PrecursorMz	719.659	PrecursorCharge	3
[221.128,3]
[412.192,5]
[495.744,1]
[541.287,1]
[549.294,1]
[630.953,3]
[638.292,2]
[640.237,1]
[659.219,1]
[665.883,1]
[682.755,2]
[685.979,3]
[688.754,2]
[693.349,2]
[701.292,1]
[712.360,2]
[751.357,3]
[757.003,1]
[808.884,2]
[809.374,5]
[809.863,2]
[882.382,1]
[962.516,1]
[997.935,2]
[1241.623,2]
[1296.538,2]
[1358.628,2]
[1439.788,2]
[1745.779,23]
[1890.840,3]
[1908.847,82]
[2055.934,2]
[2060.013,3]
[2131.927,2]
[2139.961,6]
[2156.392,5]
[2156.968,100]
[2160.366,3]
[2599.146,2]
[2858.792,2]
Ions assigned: 221.128 = a2 | 412.192 = b3 | 549.294 = y8++ | 685.979 = y16+++ | 751.357 = y12++ | 808.884 = y13++ | 1241.623 = y10 | 1745.779 = y14 | 1890.840 = y15-H2O | 1908.847 = y15 | 2055.934 = y16 | 2156.968 = precursor
ID: TFYEDEMGSHLDSK[+86.0368]FHK, outside chance, 25%; alternatively TFYEDEMGSHLDSKFHK[+86.0368], outside chance, 10%
Same sequence; the site is what is uncertain.

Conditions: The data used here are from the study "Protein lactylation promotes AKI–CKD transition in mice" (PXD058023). Species: Mus musculus. The study asks whether protein lactylation drives the transition from acute kidney injury to chronic kidney disease in mice. Severe and moderate ischemic AKI models (35 or 25 min bilateral renal ischemia) were compared, and the lactylome of kidney tissue was profiled over time after injury. The sample: material: kidney. The proteins had been digested by trypsin. Note that the instrument was timsTOF Pro. Where isotope peaks gave a fragment's charge, it was converted to its singly charged m/z.